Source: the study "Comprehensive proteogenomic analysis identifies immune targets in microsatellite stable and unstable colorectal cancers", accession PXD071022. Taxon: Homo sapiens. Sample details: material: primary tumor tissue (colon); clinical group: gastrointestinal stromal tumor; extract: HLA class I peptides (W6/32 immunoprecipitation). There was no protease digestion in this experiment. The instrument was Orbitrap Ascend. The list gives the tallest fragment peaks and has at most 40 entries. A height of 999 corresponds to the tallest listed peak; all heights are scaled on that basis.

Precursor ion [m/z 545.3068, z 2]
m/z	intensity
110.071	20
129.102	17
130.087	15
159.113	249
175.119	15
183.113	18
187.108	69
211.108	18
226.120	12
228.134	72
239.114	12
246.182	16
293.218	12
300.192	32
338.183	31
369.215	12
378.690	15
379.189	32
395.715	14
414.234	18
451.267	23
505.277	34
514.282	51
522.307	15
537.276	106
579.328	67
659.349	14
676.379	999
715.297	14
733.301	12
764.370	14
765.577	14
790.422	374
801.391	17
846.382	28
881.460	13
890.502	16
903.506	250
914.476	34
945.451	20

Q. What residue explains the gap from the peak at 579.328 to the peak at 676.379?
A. A difference of 97.051 is observed; it matches proline (P), residue mass 97.053.

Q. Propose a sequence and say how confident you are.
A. SVINPGAIYR [99%]

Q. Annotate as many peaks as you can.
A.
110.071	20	?
129.102	17	?
130.087	15	?
159.113	249	a2
175.119	15	y1
183.113	18	?
187.108	69	b2
211.108	18	?
226.120	12	int PGA
228.134	72	int IN
239.114	12	?
246.182	16	?
293.218	12	?
300.192	32	b3
338.183	31	y2
369.215	12	?
378.690	15	?
379.189	32	?
395.715	14	y7++
414.234	18	b4
451.267	23	y3
505.277	34	y4-NH3
514.282	51	?
522.307	15	y4
537.276	106	?
579.328	67	y5
659.349	14	y6-NH3
676.379	999	y6
715.297	14	?
733.301	12	?
764.370	14	?
765.577	14	?
790.422	374	y7
801.391	17	?
846.382	28	?
881.460	13	?
890.502	16	?
903.506	250	y8
914.476	34	?
945.451	20	?

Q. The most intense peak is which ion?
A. Ion: y6. m/z: 676.379. Corresponds to the last 6 residues (PGAIYR), charge 1+.

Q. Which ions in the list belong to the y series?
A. y1, y2, y3, y4, y5, y6, y7 and y8.

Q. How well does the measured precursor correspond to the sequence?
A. The theoretical m/z is 545.3062, which gives an error of +1.1 ppm.

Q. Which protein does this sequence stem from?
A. Integrin alpha-4 (ITGA4, P13612), residues 81 to 90.